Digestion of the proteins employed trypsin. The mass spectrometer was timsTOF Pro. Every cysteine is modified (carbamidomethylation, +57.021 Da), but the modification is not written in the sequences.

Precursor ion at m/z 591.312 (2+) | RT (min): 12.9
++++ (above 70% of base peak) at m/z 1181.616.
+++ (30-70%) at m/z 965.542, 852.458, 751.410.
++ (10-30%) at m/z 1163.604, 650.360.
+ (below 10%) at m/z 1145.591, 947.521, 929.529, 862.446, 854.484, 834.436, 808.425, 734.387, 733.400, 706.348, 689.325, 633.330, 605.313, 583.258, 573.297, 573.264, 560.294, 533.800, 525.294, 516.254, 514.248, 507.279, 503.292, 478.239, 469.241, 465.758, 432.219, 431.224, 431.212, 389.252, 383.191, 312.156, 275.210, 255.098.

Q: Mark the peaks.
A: 275.210 y2, 312.156 b3-H2O, 389.252 y3, 431.212 b4, 503.292 y4, 514.248 b5-H2O, 525.294 y9-NH3++, 533.800 y9++, 633.330 y5-NH3, 650.360 y5, 733.400 y6-H2O, 734.387 y6-NH3, 751.410 y6, 834.436 y7-H2O, 852.458 y7, 947.521 y8-H2O, 965.542 y8, 1181.616 parent

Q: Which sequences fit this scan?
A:
#1 DTLTTFNNKK - 99%